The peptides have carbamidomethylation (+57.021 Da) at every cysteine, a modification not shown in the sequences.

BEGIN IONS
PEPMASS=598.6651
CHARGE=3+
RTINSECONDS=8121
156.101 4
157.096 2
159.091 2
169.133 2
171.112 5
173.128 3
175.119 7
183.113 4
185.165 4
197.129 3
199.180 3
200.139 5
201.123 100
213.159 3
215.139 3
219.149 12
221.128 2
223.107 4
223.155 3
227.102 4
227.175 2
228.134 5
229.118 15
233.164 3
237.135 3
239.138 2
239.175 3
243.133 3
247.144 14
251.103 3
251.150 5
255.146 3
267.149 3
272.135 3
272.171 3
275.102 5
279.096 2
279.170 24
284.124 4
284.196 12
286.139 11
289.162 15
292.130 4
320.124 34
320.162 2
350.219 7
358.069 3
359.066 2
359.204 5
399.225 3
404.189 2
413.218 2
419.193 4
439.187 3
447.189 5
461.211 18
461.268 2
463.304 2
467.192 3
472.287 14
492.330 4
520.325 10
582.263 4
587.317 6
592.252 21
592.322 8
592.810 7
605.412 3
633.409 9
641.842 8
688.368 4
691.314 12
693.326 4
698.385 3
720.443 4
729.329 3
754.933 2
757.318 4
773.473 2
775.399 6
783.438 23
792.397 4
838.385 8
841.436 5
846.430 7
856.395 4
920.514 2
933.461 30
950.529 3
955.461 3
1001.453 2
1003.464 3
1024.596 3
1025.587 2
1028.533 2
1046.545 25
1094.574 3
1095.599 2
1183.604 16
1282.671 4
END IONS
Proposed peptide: DIGLIVHLSASTDLSPR (99%)
PTMs: none | Calculated mass: 1792.9683 Da | Precursor error: +2.9 ppm | Explained intensity: 49% | Source protein: 2-amino-3,7-dideoxy-D-threo-hept-6-ulosonate synthase (aroA', O67506) | Species: Aquifex aeolicus | Neutral mass: 1792.973 Da
Fragment annotation:
- 201.123: a2
- 933.461: y9
- 1046.545: y10
- 783.438: y15++
- 1183.604: y11
- 229.118: b2
- 472.287: y4
- 284.196: int IGL
- 286.139: b3
- 641.842: y12++
- 846.430: y8
- 350.219: int IVH
- 175.119: y1
- 587.317: y5
- 775.399: y7
- 251.150: int HL
- 171.112: int IG
- 359.204: y3
- 228.134: y4-NH3++
- 688.368: y6
- 1282.671: y12
- 185.165: int IV-CO
- 199.180: int LI-CO
- 255.146: y2-NH3
- 399.225: b4
- 213.159: int IV
- 698.385: y13++
- 223.155: int HL-CO
- 272.171: y2
- 237.135: int VH
- 463.304: int LIVH
- 754.933: y14++
- 227.175: int LI
- 1028.533: y10-H2O

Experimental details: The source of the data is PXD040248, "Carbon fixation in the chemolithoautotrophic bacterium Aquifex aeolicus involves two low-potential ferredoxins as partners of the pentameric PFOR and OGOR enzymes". The sample was prepared from Aquifex aeolicus. Recorded for this sample: strain: VF5; material: cells; medium: SME mineral medium with thiosulfate under H2/CO2; time: late exponential phase; extract: total protein extract (5% SDS), S-Trap digestion. Enzymatic digestion was performed using trypsin. For these measurements the instrument was Q Exactive and fragmentation was done by HCD.